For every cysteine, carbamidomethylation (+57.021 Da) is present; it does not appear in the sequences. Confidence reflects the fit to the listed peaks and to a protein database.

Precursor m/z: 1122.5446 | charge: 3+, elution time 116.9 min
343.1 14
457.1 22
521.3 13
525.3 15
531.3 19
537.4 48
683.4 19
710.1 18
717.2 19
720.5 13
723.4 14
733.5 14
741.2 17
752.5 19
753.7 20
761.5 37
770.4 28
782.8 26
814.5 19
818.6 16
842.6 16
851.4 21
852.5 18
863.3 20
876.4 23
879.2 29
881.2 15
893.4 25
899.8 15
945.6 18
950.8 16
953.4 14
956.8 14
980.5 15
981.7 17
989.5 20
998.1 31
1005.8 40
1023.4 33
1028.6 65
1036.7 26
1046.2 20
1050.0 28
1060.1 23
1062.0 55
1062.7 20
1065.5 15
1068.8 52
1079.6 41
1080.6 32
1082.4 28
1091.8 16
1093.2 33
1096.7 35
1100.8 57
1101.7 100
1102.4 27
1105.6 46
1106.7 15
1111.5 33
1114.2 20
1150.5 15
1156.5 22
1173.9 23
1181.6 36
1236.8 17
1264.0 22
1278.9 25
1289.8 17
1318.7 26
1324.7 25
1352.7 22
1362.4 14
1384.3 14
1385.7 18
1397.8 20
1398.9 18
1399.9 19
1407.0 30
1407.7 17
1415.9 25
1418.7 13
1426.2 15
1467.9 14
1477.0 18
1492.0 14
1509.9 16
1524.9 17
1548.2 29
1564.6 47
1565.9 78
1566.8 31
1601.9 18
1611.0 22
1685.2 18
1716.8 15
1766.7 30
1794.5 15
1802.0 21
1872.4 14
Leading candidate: [Carbamyl]-HDIQPVNTINNGAIASIPDDSAVEVNCVMTK
Est. probability: 40%
Precursor neutral mass: 3364.612 Da
Interpreted peaks: {"537.4": "b4", "733.5": "b6", "752.5": "y6", "851.4": "y7", "980.5": "y8", "1062.7": "y9-NH3", "1079.6": "y9", "1080.6": "y9 iso1", "1150.5": "y10", "1289.8": "b11", "1352.7": "y12", "1467.9": "y13", "1564.6": "y14", "1601.9": "b15", "1802.0": "b17"}

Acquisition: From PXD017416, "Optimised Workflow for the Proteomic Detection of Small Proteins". Sample species: Bacillus subtilis subsp. subtilis str. 168. Sample details: strain: 168 trp+; material: cells; extract: Lys-C digest; method: LTQ Orbitrap Elite, CID. These are CID spectra. MS2 resolution: low (0.5 m/z tolerance).